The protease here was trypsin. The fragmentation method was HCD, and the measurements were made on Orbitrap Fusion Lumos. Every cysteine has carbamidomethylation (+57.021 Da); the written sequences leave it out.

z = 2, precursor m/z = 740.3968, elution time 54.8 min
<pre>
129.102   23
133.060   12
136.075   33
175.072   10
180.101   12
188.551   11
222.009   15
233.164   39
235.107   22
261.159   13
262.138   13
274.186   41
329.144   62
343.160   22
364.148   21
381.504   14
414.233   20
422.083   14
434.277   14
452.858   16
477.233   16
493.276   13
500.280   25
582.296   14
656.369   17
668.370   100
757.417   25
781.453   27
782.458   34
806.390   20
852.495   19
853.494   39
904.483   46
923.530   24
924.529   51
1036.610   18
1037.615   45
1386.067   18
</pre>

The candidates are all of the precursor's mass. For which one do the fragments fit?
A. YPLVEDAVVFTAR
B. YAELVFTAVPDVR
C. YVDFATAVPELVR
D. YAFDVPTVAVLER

B, sequence YAELVFTAVPDVR.

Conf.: very strong
Peak identities: 136.075: imm Y | 235.107: b2 | 274.186: y2 | 364.148: b3 | 477.233: b4 | 493.276: y9-18(2+) | 656.369: y6 | 757.417: y7 | 904.483: y8
Probably mixed in: VNDILAALPAPERV/2 at m/z 739.42, with 329.144: b3 | 500.280: y4 | 668.370: y6 | 781.453: y7 | 852.495: y8 | 923.530: y9 | 1036.610: y10